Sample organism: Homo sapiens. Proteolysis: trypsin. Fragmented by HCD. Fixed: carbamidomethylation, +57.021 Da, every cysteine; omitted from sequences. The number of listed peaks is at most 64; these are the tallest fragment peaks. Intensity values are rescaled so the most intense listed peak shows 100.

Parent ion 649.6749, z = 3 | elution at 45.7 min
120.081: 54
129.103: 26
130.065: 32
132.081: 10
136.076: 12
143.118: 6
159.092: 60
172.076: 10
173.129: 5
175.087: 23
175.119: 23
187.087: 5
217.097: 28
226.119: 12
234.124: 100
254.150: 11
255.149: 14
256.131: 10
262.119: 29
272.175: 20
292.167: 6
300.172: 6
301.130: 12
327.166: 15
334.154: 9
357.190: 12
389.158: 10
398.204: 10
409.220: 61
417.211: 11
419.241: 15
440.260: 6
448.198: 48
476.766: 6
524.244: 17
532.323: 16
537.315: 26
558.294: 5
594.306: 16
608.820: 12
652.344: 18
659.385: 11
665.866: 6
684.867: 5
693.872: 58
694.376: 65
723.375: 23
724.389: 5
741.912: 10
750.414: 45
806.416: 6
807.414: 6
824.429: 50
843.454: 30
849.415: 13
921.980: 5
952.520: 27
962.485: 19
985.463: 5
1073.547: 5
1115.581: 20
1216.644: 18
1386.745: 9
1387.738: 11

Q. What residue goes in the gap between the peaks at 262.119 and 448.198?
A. The gap amounts to 186.079; the matching residue is tryptophan (W) at residue mass 186.079.

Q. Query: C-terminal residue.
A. Arginine, i.e. R.

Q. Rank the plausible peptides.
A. NFWIGLTYKTAKDSFR
P(correct): 99%
Could also be: none

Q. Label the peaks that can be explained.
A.
a2: 234.124
y12²⁺ iso1: 694.376
y3: 409.220
W immonium: 159.092
y12²⁺: 693.872
F immonium: 120.081
y7: 824.429
b3: 448.198
y13²⁺: 750.414
y14²⁺: 843.454
b2: 262.119
y8: 952.520
y6: 723.375
y1: 175.119
int WI-CO: 272.175
y9: 1115.581
y5: 652.344
y10: 1216.644
y4: 524.244
Y immonium: 136.076
y10²⁺: 608.820
int WIG: 357.190
y12 iso1: 1387.738
y13-NH3²⁺: 741.912
y12: 1386.745
int FW: 334.154
y8²⁺: 476.766
int WI: 300.172
y7-H2O: 806.416
int YK: 292.167
y12-H2O²⁺: 684.867
y9²⁺: 558.294